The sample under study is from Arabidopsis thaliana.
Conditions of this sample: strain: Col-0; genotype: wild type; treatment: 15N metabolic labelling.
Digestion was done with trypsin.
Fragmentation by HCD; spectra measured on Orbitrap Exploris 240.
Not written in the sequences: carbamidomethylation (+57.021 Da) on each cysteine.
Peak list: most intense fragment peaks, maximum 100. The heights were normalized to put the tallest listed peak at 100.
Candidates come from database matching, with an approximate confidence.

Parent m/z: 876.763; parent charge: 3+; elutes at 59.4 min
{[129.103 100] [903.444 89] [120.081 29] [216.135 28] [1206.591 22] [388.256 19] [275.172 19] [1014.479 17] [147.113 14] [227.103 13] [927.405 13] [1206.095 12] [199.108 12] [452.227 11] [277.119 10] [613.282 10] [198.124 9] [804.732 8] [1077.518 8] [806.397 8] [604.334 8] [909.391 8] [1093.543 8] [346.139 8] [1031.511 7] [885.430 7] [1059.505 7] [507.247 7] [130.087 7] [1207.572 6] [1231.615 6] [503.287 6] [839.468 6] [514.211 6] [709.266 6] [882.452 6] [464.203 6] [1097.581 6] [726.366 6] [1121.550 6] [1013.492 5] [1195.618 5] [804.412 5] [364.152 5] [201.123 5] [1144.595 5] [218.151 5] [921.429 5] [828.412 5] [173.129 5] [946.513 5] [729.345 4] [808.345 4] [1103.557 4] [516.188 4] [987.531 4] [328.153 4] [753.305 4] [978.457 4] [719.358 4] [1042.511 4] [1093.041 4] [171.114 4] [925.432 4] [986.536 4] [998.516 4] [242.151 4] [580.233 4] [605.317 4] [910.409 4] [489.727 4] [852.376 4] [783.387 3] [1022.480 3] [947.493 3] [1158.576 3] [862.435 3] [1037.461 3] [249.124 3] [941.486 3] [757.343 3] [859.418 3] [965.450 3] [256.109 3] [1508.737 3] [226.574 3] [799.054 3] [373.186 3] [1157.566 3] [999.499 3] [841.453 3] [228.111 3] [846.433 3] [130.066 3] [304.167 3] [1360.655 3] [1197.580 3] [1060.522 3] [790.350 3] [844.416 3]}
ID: SKPETGEVIGVFESLQPSDTDLGAK and an aluminium ion in place of three protons (+23.958 Da), position not fixed by the fragments
Conf.: 90%
Fragment assignments: Imm-F (120.081) | y1-H2O (129.103) | y1-NH3 (130.087) | y1 (147.113) | internal IG (171.114) | b2-H2O (198.124) | b2-NH3 (199.108) | y2-NH3 (201.123) | b2 (216.135) | y2 (218.151) | internal LQ (242.151) | internal FE-CO (249.124) | y3 (275.172) | internal FE (277.119) | internal GVF (304.167) | internal FES-H2O (346.139) | internal FES (364.152) | y4 (388.256) | y9(2+) (452.227) | y5 (503.287) | y10-H2O(2+) (507.247) | y6 (604.334) | y7 (719.358) | b7 (753.305) | y8 (806.397) | b8 (852.376) | y9-H2O (885.430) | y9 (903.444) | b9 (965.450) | y10-H2O (1013.492) | y10-NH3 (1014.479) | b10 (1022.480) | y10 (1031.511) | b11-H2O (1103.557) | b11 (1121.550) | y11 (1144.595) | y12 (1231.615) | y13 (1360.655)